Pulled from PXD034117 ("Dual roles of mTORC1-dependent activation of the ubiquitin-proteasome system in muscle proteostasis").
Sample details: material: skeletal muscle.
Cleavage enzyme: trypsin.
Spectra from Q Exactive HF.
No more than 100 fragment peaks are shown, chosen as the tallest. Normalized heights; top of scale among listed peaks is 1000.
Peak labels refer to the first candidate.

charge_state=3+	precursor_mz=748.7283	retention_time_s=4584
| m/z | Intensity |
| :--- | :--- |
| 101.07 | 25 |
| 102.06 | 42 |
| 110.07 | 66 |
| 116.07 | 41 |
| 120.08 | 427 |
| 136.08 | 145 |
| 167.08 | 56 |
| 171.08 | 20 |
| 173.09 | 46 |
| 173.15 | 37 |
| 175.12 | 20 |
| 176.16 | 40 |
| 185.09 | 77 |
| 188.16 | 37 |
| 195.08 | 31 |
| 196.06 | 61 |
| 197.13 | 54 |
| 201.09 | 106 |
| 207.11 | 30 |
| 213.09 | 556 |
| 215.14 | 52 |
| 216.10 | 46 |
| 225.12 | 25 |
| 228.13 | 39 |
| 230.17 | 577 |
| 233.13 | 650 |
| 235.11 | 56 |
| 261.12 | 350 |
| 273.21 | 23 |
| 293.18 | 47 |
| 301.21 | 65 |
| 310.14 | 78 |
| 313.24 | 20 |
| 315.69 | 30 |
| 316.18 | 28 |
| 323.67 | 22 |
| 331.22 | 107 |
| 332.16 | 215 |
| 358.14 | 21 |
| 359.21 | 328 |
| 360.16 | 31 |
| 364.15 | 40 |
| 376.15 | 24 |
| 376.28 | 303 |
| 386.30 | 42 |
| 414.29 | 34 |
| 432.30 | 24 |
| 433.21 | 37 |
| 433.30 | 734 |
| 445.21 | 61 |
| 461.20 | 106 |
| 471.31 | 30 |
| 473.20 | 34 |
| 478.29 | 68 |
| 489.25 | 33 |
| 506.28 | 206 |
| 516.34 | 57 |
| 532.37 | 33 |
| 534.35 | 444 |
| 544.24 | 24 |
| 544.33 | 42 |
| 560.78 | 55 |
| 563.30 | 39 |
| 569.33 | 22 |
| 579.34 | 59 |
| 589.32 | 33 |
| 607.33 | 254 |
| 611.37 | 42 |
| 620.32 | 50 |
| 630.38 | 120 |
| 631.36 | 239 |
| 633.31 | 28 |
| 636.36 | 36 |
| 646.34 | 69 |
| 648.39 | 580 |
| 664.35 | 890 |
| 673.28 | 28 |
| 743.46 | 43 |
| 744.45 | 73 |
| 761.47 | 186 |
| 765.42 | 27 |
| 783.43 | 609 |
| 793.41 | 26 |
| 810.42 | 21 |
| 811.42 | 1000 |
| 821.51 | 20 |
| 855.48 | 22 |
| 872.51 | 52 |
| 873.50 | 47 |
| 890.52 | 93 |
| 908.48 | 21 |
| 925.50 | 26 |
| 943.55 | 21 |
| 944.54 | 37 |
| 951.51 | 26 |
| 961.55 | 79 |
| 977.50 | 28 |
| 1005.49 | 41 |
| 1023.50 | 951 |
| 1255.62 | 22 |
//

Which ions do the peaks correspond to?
[(376.28, "y1 +K(+229.16)"), (433.30, "y2 +G"), (534.35, "y3 +T"), (648.39, "y4 +N"), (761.47, "y5 +L"), (890.52, "y6 +E"), (961.55, "y7 +A"), (359.21, "b1 +(+229.16)-E"), (506.28, "b2 +F"), (607.33, "b3 +T"), (664.35, "b4 +G"), (811.42, "b5 +F"), (908.48, "b6 +P"), (1023.50, "b7 +D"), (516.34, "y3-H2O"), (630.38, "y4-H2O"), (631.36, "y4-NH3"), (315.69, "y4-H2O^2+"), (316.18, "y4-NH3^2+"), (743.46, "y5-H2O"), (744.45, "y5-NH3"), (872.51, "y6-H2O"), (943.55, "y7-H2O"), (810.42, "y13-H2O^2+"), (589.32, "b3-H2O"), (646.34, "b4-H2O"), (793.41, "b5-H2O"), (1005.49, "b7-H2O"), (331.22, "a1"), (478.29, "a2"), (579.34, "a3"), (636.36, "a4"), (783.43, "a5"), (173.09, "int. AE-CO"), (185.09, "int. PD-CO"), (201.09, "int. AE"), (207.11, "int. YA-CO"), (213.09, "int. PD"), (216.10, "int. NT"), (228.13, "int. LN"), (233.13, "int. PY-CO"), (235.11, "int. YA"), (261.12, "int. PY"), (310.14, "int. PDP"), (332.16, "int. PYA"), (360.16, "int. FPD"), (364.15, "int. YAE"), (376.15, "int. DPY"), (461.20, "int. PYAE"), (473.20, "int. PDPY"), (544.24, "int. PDPYA"), (673.28, "int. PDPYAE"), (102.06, "Imm-E"), (120.08, "Imm-F"), (136.08, "Imm-Y"), (230.17, "cleaved tag")]

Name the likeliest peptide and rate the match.
  (+229.16)-EFTGFPDPYAELNTGK(+229.16): 0.99

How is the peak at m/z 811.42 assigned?
m/z 811.42: b5, the first 5 residues (EFTGF), charge 1+.

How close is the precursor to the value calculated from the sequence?
The expected m/z is 748.7245, making the error +5.1 ppm.